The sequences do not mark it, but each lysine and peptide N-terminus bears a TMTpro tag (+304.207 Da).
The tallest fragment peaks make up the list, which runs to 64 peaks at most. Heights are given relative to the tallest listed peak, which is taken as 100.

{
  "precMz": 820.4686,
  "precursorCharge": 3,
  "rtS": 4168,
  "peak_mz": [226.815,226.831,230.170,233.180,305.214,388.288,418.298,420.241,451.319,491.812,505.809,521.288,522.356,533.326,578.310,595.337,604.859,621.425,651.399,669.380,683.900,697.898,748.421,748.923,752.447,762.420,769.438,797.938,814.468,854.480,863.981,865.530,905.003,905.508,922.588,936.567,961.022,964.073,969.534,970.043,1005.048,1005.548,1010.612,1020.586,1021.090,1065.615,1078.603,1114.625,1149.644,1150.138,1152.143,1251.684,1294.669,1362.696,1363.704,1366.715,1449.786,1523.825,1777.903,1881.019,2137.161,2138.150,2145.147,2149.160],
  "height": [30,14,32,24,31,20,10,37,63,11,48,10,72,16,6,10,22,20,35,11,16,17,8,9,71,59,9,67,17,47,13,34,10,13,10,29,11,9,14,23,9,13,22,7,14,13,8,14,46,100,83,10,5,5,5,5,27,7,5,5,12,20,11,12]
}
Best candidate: DTGKPTWEALTEAK (confidence 99%)
Chemical formula: C92[13C]21H182N20[15N]6O33; Calculated mass: 2458.3889 Da; Mass error: -2.0 ppm; Protein: Succinylglutamic semialdehyde dehydrogenase (astD, Q6MRF6); Location: 98-111; Protein's organism: Bdellovibrio bacteriovorus
Peak identities: 305.21 (intact tag), 420.24 (b1), 451.32 (y1), 505.81 (b4^2), 521.29 (b2), 522.36 (y2), 578.31 (b3), 604.86 (b6^2), 651.40 (y3), 697.90 (b7^2), 752.45 (y4), 762.42 (b8^2), 797.94 (b9^2), 814.47 (prec-H2O^3), 854.48 (b10^2), 865.53 (y5), 905.00 (b11^2), 905.51 (b11^2 iso1), 936.57 (y6), 969.53 (b12^2), 970.04 (b12^2 iso1), 1005.05 (b13^2), 1005.55 (b13^2 iso1), 1010.61 (b4), 1020.59 (y13^2), 1021.09 (y13^2 iso1), 1065.62 (y7), 1251.68 (y8), 1449.79 (y10), 1523.83 (b8)

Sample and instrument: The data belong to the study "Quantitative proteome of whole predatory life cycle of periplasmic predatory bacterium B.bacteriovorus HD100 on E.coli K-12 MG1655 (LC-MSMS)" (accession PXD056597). organism=Bdellovibrio bacteriovorus HD100. The sample: strain: HD100 and K-12 MG1655; material: cell pellet; genotype: wild type; medium: Ca/HEPES buffer. Digestion protease: trypsin. The instrument used was Orbitrap Fusion Lumos.